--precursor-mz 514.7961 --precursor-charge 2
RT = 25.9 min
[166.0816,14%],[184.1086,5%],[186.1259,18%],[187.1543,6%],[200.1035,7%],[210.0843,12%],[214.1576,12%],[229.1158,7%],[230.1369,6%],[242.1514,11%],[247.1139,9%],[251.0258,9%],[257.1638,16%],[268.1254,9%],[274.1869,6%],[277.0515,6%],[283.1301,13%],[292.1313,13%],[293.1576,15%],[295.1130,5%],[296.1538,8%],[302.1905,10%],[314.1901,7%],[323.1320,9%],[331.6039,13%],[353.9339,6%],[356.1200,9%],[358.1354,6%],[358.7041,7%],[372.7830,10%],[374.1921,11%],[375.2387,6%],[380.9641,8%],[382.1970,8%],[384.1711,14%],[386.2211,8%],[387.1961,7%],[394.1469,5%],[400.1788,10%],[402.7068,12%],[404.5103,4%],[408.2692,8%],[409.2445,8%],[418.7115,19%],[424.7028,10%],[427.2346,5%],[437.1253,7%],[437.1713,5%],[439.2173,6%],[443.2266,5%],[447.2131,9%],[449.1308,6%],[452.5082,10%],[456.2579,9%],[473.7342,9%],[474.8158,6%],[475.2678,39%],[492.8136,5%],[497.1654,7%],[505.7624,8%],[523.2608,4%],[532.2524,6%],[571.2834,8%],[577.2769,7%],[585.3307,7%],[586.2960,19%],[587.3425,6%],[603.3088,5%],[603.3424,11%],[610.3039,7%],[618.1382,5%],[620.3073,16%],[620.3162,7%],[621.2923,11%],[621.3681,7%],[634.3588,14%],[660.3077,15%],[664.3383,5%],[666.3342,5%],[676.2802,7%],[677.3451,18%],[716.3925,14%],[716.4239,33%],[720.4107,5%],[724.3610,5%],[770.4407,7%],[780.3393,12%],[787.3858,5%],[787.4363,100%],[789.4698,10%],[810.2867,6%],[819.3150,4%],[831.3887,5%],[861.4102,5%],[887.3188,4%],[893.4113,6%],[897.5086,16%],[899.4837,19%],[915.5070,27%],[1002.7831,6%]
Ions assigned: 214.1576 a2, 242.1514 b2, 257.1638 y2-NH3, 274.1869 y2, 293.1576 y5-H2O^2, 358.7041 y6^2, 409.2445 b4-NH3, 443.2266 internal LQSN, 475.2678 y4, 586.2960 y5-NH3, 603.3088 y5, 716.3925 y6, 787.4363 y7, 915.5070 y8
Rank 1: IQALQSNVR (0.99)
Error: +0.2 ppm; Matched intensity: 27%; Bonds covered: 6 of 8; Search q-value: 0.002; From protein: Fibrinogen alpha chain (Fga, E9PV24); Position in protein: 153-161; Protein's organism: Mus musculus; Measured neutral mass: 1027.578 Da; Cleavage: one end was not made by the enzyme; Order not fixed by the main ion series: S6-N7, V8-R9

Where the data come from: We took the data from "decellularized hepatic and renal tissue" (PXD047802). The analysed material came from Mus musculus. Cleavage enzyme: trypsin. Spectra were acquired on impact II.